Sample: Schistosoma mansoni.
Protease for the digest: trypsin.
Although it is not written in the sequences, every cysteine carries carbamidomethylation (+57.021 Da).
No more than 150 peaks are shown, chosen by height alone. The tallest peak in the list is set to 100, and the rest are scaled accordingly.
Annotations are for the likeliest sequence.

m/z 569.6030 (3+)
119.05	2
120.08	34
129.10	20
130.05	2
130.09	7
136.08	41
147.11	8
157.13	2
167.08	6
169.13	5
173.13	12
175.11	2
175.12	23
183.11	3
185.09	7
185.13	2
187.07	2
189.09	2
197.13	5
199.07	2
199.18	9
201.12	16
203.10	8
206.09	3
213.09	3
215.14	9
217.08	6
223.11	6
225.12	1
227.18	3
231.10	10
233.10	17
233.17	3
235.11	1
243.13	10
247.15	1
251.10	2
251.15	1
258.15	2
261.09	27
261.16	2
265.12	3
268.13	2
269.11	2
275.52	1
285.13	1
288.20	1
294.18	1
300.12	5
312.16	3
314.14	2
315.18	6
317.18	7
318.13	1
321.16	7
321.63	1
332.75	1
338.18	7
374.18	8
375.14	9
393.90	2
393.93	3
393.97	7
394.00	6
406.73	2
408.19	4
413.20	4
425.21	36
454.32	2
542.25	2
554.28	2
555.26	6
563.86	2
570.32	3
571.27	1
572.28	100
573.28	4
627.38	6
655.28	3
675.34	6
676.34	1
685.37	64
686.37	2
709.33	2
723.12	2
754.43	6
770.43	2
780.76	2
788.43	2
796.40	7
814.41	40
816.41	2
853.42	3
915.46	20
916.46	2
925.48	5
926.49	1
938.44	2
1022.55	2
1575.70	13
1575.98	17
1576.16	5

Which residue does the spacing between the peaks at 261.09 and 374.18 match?
Peak-to-peak difference 113.09; matches leucine or isoleucine (L/I), residue mass 113.08.

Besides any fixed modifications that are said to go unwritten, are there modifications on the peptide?
No, nothing to report.

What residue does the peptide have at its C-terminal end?
R = arginine.

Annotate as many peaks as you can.
y4: 572.28
y5: 685.37
Imm-Y: 136.08
y6: 814.41
y3: 425.21
Imm-F: 120.08
b2: 261.09
y1: 175.12
y7: 915.46
a2: 233.10
int. LS: 201.12
int. LS-CO: 173.13
int. ET: 231.10
int. EL: 243.13
int. EL-CO: 215.14
int. TT: 203.10
b3: 374.18
y2-NH3: 321.16
y2: 338.18
int. TT-H2O: 185.09
y6-H2O: 796.40
int. SE: 217.08
y4-NH3: 555.26
int. SY-CO: 223.11
int. SET-H2O: 300.12
y3-NH3: 408.19
y4 13C: 573.28
int. LS-H2O: 183.11
int. ET-H2O: 213.09
int. IF-CO: 233.17
y4-H2O: 554.28
int. SE-CO: 189.09
int. SY: 251.10
int. SE-H2O: 199.07
y7 13C: 916.46
int. TT-CO: 175.11
int. IF: 261.16
y5 13C: 686.37
int. SET: 318.13
int. EL-H2O: 225.12
int. FS: 235.11

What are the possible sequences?
MELSETTTEIFSYR (prob. 99%)

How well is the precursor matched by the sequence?
Theoretical m/z 569.6029; mass error +0.2 ppm.

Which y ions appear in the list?
y1, y2, y3, y4, y5, y6 and y7.

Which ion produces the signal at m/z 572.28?
The peak at m/z 572.28 belongs to y4, i.e. the last 4 residues (FSYR), charge 1+.